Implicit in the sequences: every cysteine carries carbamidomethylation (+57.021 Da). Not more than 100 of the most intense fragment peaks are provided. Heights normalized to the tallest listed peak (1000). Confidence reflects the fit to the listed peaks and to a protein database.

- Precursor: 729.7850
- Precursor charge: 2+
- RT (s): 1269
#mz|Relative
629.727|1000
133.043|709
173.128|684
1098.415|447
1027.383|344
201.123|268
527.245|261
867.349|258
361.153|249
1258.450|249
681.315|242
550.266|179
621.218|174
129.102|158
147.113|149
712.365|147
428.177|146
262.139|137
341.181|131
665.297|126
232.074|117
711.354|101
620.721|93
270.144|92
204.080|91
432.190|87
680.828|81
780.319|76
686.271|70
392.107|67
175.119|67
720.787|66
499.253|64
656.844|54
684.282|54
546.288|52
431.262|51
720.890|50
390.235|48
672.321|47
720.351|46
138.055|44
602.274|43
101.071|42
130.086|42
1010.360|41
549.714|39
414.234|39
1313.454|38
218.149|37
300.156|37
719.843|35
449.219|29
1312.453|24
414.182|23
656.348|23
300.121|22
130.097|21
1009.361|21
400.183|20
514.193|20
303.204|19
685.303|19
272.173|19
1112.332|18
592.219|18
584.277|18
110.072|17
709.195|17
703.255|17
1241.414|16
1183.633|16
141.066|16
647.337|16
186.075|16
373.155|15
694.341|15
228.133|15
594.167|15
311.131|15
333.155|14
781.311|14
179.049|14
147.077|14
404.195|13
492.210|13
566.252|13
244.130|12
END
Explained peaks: [(129.102, "y1-H2O"), (130.086, "y1-NH3"), (133.043, "imm(C(cam))"), (147.113, "y1"), (173.128, "a2"), (201.123, "b2"), (204.080, "internal CA-CO"), (232.074, "internal CA"), (244.130, "y2-H2O"), (262.139, "y2"), (333.155, "a3"), (361.153, "b3"), (390.235, "y3"), (392.107, "internal CAC"), (404.195, "a4"), (414.182, "b4-H2O"), (432.190, "b4"), (514.193, "y8 2+"), (549.714, "y9 2+"), (550.266, "y4"), (592.219, "b5"), (620.721, "y10-H2O 2+"), (621.218, "y10-NH3 2+"), (629.727, "y10 2+"), (665.297, "y5"), (686.271, "y11 2+"), (720.787, "prec-H2O 2+"), (780.319, "y6"), (867.349, "y7"), (1009.361, "y8-H2O"), (1010.360, "y8-NH3"), (1027.383, "y8"), (1098.415, "y9"), (1241.414, "y10-NH3"), (1258.450, "y10"), (1312.453, "b11"), (1313.454, "b11 isotope")]
Best hit: SLCACSDDCKDK [99%]
PTMs: only the fixed ones
Monoisotopic mass: 1457.5585 Da
Mass error: -2.1 ppm
Intensity explained: 72%
Cleavages seen: 11 of 11
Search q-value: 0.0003
From protein: Ectonucleotide pyrophosphatase/phosphodiesterase family member 1 (ENPP1, P22413)
Taxon: Homo sapiens
Neutral mass: 1457.555 Da
Order taken from the database: none

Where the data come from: Taxonomy: Homo sapiens. Sample details: strain: HEK293T; material: TRIM72-bound microvesicle fraction (size exclusion chromatography); genotype: overexpression of 2xStrep-tagged human TRIM72; time: 48 h after transfection; extract: streptactin affinity purification and size exclusion fraction, FASP digest. Digestion of the proteins employed trypsin. These are HCD spectra acquired on Q Exactive.